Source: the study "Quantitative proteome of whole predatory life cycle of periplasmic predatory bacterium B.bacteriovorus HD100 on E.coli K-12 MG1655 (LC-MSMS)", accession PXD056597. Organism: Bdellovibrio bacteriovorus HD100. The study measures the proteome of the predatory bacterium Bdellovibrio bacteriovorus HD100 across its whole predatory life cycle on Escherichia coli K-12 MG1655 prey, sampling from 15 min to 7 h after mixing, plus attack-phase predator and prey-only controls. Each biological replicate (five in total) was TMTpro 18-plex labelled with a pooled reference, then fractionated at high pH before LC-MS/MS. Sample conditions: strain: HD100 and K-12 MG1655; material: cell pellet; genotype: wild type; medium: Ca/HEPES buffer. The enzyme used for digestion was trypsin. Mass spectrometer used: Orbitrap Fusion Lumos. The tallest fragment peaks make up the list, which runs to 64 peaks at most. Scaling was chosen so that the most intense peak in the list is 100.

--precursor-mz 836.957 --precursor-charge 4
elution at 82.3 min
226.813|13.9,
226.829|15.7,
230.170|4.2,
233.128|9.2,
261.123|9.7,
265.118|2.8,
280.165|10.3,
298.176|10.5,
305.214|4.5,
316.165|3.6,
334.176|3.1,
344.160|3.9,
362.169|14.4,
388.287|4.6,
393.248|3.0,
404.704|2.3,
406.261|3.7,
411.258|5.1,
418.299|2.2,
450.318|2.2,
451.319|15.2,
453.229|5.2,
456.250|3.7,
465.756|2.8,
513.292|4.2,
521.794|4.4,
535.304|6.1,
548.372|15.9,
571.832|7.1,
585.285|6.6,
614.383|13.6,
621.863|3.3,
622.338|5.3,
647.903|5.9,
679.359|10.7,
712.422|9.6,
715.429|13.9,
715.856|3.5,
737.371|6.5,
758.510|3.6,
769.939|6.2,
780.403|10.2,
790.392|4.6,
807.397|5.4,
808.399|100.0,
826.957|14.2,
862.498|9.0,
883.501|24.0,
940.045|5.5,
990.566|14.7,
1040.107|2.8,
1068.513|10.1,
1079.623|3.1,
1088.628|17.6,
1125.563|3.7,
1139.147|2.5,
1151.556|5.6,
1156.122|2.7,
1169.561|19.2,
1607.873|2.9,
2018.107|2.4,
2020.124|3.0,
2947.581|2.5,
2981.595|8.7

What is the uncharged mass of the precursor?
Using (m/z − 1.00728) × 4, the mass is 3343.799 Da.

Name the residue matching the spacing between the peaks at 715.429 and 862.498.
Here the gap is 147.069, a match for phenylalanine (F) with its residue mass of 147.068.

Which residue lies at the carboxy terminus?
It is lysine (K).

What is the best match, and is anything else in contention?
(tmtpro)-TESGEPYTPVTLLNDEK(tmtpro)FTYK(tmtpro)
Match confidence: near certain, 99%

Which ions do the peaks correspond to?
ion	m/z
b(5)	808.399
y(9)^2	883.501
b(8)	1169.561
y(13)^2	1088.628
y(1)	451.319
y(11)^2	990.566
PYT internal	362.169
y(8)^2	826.957
y(3)	715.429
y(2)	614.383
b(4)	679.359
TPV internal	298.176
TPV-H2O internal	280.165
a(5)	780.403
b(7)	1068.513
PY internal	261.123
y(6)^2	712.422
PY-CO internal	233.128
y(4)	862.498
y(7)^2	769.939
b(2)	535.304
y(5)^2	647.903
b(8)-H2O	1151.556
y(10)^2	940.045
b(3)	622.338
PVTL internal	411.258
b(5)-H2O	790.392
tag ion	305.214
PYT-H2O internal	344.160
b(1)	406.261
y(13)-H2O^2	1079.623
YT internal	265.118
y(12)^2	1040.107
y(14)^2	1139.147

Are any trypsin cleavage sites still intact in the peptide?
Missed after K17; count 1.

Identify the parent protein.
Penicillin-binding protein 1B (mrcB, Q6MI27), residues 514 to 534.

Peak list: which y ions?
y1, y2, y3, y4, y5, y6, y7, y8, y9, y10, y11, y12, y13 and y14.